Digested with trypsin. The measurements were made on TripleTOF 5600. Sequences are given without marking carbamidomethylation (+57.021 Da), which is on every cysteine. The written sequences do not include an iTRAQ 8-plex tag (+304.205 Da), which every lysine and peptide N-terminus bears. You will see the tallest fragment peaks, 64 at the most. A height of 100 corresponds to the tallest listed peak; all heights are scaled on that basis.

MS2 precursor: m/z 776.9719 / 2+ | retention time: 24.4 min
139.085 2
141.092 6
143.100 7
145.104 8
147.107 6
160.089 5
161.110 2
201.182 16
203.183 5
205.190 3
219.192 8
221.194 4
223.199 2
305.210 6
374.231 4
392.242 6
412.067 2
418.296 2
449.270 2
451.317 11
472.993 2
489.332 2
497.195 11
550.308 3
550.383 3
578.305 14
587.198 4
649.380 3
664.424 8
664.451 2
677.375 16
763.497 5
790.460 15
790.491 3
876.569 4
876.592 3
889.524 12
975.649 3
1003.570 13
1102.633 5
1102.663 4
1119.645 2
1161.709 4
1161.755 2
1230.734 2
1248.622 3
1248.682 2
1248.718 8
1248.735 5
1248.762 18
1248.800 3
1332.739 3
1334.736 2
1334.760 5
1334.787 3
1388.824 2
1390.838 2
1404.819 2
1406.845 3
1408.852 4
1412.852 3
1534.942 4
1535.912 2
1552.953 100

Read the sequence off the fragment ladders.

The 2+ precursor at m/z 776.9719 corresponds to a neutral mass of 1551.929 Da.

y-ion series, C-terminus onward, starting at 19.018 (water plus a proton):
y1 451.317: +432.299 = K(+304.21)
y2 550.383: +99.066 = V
y3 664.424: +114.041 = N
y4 763.497: +99.073 = V
y5 876.592: +113.095 = L/I
y6 975.649: +99.057 = V
y? 1161.709: +186.060 = tentatively W, or A + D, or E + G, order unknown
Spacing between the final y ion and MH+: 391.23 = S with the terminal +304.21

b series, reading in from the N-terminus, initial value a proton (1.007):
b1 392.242: +391.235 = S with the terminal +304.21
b2 449.270: +57.028 = G
b3 578.305: +129.035 = E
b4 677.375: +99.070 = V
b5 790.460: +113.085 = L/I
b6 889.524: +99.064 = V
b7 1003.570: +114.046 = N
b8 1102.633: +99.063 = V
From: last b ion; to: whole peptide (MH+ - H2O); difference: 432.29 = K(+304.21)

Assigned peptide SGEVLVNVK, theoretical mass 1551.945 Da. Note that the steps do not separate L from I.

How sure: 99%
Ion assignments:
m/z 305.210: cleaved tag
m/z 392.242: b1
m/z 449.270: b2
m/z 451.317: y1
m/z 550.308: a3
m/z 550.383: y2
m/z 578.305: b3
m/z 649.380: a4
m/z 664.424: y3
m/z 677.375: b4
m/z 763.497: y4
m/z 790.460: b5
m/z 876.592: y5
m/z 889.524: b6
m/z 975.649: y6
m/z 1003.570: b7
m/z 1102.633: b8
m/z 1161.709: y8
m/z 1552.953: p